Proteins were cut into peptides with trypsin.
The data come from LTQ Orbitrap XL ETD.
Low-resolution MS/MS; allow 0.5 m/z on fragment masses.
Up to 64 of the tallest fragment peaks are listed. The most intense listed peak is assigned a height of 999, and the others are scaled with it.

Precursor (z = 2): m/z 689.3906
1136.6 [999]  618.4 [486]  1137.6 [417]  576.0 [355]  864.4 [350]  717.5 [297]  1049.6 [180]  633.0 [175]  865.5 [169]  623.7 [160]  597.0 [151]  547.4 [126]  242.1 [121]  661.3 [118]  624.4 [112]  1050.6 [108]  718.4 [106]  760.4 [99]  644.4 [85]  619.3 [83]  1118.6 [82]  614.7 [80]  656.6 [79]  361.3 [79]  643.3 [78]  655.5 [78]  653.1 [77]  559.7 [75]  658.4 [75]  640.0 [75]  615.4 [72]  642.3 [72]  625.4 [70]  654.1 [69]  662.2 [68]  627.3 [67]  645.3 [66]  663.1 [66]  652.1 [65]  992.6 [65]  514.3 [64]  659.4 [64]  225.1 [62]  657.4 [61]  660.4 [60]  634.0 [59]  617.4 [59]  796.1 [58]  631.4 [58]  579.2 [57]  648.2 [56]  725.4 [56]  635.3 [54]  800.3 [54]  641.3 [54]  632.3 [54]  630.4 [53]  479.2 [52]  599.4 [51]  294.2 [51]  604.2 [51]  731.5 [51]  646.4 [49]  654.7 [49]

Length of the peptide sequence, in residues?
Residue count: 13.

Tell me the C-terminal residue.
Lysine, K.

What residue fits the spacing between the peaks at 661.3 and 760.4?
Here the gap is 99.1, a match for valine (V) with its residue mass of 99.1.

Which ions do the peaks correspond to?
225.1 b2-NH3+, 242.1 b2+, 361.3 y3+, 514.3 b5+, 547.4 y5+, 618.4 y6+, 619.3 y6+ isotope, 633.0 y12++, 643.3 b6-H2O+, 644.4 b6-NH3+, 661.3 b6+, 717.5 y7+, 718.4 y7+ isotope, 760.4 b7+, 864.4 y8+, 865.5 y8+ isotope, 992.6 y9+, 1049.6 y10+, 1050.6 y10+ isotope, 1118.6 y11-H2O+, 1136.6 y11+, 1137.6 y11+ isotope

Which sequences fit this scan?
IQSGQFVASVLTK [99%]